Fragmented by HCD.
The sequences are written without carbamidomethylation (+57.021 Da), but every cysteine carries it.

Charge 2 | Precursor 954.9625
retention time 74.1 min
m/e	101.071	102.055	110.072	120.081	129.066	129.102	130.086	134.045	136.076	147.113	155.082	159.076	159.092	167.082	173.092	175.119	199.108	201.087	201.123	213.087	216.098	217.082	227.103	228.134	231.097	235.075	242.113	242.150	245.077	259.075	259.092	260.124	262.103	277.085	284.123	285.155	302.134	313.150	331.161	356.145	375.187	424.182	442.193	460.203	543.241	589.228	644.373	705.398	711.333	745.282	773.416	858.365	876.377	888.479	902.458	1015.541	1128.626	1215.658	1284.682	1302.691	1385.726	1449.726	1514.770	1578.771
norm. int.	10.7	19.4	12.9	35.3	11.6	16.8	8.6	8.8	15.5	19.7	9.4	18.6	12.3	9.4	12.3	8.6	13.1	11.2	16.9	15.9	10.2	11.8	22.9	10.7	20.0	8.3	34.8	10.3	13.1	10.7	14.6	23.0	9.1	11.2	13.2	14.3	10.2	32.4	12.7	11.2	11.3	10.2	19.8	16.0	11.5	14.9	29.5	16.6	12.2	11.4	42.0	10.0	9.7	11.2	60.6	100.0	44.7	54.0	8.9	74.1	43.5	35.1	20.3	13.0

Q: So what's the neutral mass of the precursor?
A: Evaluating 2 × (m/z − 1.00728) gives 1907.910 Da.

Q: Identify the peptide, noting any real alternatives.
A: TGTAEM[+15.9949]SSILEERILGAD
Reliability: 99%
Other candidates: none found

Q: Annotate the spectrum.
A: 1015.541 (y9), 1302.691 (y12), 902.458 (y8), 1215.658 (y11), 1128.626 (y10), 1385.726 (y13-CH4SO), 773.416 (y7), 1449.726 (y13), 242.113 (b3-H2O), 313.150 (b4-H2O), 644.373 (y6), 260.124 (b3), 1514.770 (y14-CH4SO), 231.097 (int EE-CO), 442.193 (b5-H2O), 102.055 (E immonium), 159.076 (b2), 201.123 (int SI), 460.203 (b5), 589.228 (b6-H2O), 259.092 (int EE), 284.123 (int TAE-H2O), 1578.771 (y14), 331.161 (b4), 173.092 (int TA), 711.333 (b13²⁺), 129.066 (int GA), 543.241 (b6-CH4SO), 375.187 (y4), 201.087 (int AE), 277.085 (int EM[+15.9949]), 101.071 (int GA-CO), 259.075 (int EM[+15.9949]-H2O), 242.150 (int LGA), 302.134 (int TAE), 876.377 (b9-H2O), 155.082 (int TA-H2O), 262.103 (y3), 1284.682 (y12-H2O), 134.045 (y1), 235.075 (int M[+15.9949]S)